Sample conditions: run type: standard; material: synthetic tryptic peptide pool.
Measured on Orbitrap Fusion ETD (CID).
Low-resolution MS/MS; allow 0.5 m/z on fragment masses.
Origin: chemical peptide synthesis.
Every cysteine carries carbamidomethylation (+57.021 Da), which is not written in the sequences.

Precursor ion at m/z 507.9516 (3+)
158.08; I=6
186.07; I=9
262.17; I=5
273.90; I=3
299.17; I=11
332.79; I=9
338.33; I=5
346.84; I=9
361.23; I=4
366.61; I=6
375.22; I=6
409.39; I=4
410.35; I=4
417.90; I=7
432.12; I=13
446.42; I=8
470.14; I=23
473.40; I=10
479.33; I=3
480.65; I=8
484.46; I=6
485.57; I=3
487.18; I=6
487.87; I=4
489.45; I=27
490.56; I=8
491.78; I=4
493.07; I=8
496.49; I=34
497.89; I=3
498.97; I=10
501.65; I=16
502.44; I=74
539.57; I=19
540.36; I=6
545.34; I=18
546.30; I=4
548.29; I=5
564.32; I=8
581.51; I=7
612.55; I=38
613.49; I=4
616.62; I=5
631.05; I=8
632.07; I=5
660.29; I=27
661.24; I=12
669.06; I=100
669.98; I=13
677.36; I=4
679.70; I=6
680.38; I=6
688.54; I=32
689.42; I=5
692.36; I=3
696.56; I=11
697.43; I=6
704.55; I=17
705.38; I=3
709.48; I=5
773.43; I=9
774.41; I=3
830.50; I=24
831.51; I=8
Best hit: NALKQHGLDLAVDK
Estimated probability: 0.99
Not ruled out: none in contention
Theoretical neutral mass: 1520.8311 Da
Error: +1.2 ppm
Cleavages seen: 11 of 13
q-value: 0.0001
Fragment annotation:
158.08; I=6 "a(2)"
186.07; I=9 "b(2)"
262.17; I=5 "y(2)"
273.90; I=3 "?"
299.17; I=11 "b(3)"
332.79; I=9 "?"
338.33; I=5 "?"
346.84; I=9 "b(6)^2+"
361.23; I=4 "y(3)"
366.61; I=6 "?"
375.22; I=6 "b(7)^2+"
409.39; I=4 "?"
410.35; I=4 "?"
417.90; I=7 "?"
432.12; I=13 "y(4) or b(8)^2+"
446.42; I=8 "?"
470.14; I=23 "y(13)^3+"
473.40; I=10 "?"
479.33; I=3 "?"
480.65; I=8 "?"
484.46; I=6 "?"
485.57; I=3 "?"
487.18; I=6 "?"
487.87; I=4 "?"
489.45; I=27 "b(9)^2+"
490.56; I=8 "?"
491.78; I=4 "?"
493.07; I=8 "?"
496.49; I=34 "?"
497.89; I=3 "?"
498.97; I=10 "?"
501.65; I=16 "?"
502.44; I=74 "?"
539.57; I=19 "?"
540.36; I=6 "?"
545.34; I=18 "y(5)"
546.30; I=4 "y(5) isotope"
548.29; I=5 "y(10)^2+"
564.32; I=8 "?"
581.51; I=7 "b(11)^2+"
612.55; I=38 "y(11)^2+"
613.49; I=4 "?"
616.62; I=5 "?"
631.05; I=8 "b(12)^2+"
632.07; I=5 "?"
660.29; I=27 "y(6)"
661.24; I=12 "y(6) isotope"
669.06; I=100 "y(12)^2+"
669.98; I=13 "?"
677.36; I=4 "?"
679.70; I=6 "?"
680.38; I=6 "?"
688.54; I=32 "b(13)^2+"
689.42; I=5 "?"
692.36; I=3 "b(6)"
696.56; I=11 "?"
697.43; I=6 "?"
704.55; I=17 "y(13)^2+"
705.38; I=3 "?"
709.48; I=5 "?"
773.43; I=9 "y(7)"
774.41; I=3 "y(7) isotope"
830.50; I=24 "y(8)"
831.51; I=8 "y(8) isotope"